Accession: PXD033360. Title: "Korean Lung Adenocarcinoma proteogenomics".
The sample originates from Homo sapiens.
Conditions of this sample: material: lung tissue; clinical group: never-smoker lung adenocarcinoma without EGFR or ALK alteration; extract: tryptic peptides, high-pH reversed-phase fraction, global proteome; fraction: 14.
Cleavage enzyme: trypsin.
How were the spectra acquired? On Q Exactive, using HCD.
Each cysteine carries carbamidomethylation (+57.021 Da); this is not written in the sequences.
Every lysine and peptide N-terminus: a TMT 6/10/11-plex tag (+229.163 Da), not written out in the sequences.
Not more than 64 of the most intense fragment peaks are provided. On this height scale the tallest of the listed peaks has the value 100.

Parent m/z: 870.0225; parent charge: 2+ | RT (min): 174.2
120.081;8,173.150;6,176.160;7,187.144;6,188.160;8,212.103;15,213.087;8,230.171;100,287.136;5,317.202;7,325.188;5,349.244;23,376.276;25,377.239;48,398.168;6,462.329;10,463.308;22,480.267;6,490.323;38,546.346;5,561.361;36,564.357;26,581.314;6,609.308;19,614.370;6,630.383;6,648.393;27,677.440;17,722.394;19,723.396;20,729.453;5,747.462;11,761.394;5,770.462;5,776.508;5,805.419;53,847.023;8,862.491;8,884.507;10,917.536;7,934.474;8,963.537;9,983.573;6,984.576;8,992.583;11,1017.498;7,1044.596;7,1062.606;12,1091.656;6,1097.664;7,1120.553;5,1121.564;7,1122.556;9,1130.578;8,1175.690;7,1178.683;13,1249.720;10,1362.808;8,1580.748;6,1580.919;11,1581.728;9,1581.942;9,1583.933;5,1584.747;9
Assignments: y1 (376.276) | y2 (463.308) | y3 (564.357) | y4 (677.440) | y5 (776.508) | y7 (992.583) | y8 (1091.656) | y9 (1178.683) | y10 (1249.720) | y11 (1362.808) | b1 (377.239) | b2 (490.323) | b3 (561.361) | b4 (648.393) | b5 (747.462) | b6 (862.491) | b7 (963.537) | b8 (1062.606) | b9 (1175.690) | y3-H2O (546.346) | b4-H2O (630.383) | b5-H2O (729.453) | b8-H2O (1044.596) | a1 (349.244) | a2 (462.329) | F immonium (120.081) | whole tag (230.171)
Proposed peptides:
#1 FLASVS[+27.9949]TVLTSK, very likely, 85%
#2 FLASVST[+27.9949]VLTSK, long shot, 5%
The peaks do not settle the modification site.
Chemical formula: C74[13C]8H137N15[15N]2O23; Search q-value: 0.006; From protein: Hemoglobin subunit alpha (HBA1, P69905); Protein positions: 129-140; Protein's organism: Homo sapiens; Neutral mass: 1738.030 Da